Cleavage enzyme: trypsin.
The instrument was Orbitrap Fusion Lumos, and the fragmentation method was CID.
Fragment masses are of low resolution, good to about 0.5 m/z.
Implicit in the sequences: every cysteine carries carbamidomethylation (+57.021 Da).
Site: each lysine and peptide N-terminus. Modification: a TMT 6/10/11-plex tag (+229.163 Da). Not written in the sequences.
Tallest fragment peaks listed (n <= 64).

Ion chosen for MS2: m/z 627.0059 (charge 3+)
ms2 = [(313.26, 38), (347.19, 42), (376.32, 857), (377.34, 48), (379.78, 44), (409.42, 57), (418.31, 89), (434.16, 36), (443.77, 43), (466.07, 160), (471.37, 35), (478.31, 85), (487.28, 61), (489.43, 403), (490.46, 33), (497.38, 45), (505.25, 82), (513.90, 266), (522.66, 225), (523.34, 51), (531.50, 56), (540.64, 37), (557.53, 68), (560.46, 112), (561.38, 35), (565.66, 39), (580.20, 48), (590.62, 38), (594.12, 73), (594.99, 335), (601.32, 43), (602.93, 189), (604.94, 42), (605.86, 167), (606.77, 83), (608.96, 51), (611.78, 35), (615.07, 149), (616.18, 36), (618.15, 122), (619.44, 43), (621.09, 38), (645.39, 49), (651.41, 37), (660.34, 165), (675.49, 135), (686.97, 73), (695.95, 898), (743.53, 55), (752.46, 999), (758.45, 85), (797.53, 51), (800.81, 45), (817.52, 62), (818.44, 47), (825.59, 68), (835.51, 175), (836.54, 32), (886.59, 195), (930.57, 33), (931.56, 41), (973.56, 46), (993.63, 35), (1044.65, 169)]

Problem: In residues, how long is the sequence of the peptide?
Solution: Residue count: 13.

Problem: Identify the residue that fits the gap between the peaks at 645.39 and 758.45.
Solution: Measured gap 113.06 versus residue mass 113.08: a match to leucine or isoleucine (L/I).

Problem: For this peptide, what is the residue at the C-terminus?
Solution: K = lysine.

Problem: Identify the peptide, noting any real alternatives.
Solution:
#1 TGQELQSACDALK [very high]

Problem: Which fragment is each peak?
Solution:
ion	m/z
b12++	752.46
b11++	695.95
y1	376.32
y2	489.43
b8-H2O++	513.90
b8++	522.66
b6	886.59
b9++	602.93
y5	835.51
b8	1044.65
b10++	660.34
y4	675.49
y9++	618.15
y3	560.46
y5++	418.31
b5	758.45
b7-H2O++	478.31
y5-H2O	817.52
b7++	487.28
b4	645.39
y1 iso1	377.34
b7	973.56
y7++	497.38
b6++	443.77
y7	993.63
y2-H2O	471.37
y2 iso1	490.46
y5 iso1	836.54

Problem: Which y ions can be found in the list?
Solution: y1, y2, y3, y4, y5, y7 and y9.

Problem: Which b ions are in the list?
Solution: b4, b5, b6, b7, b8, b9, b10, b11 and b12.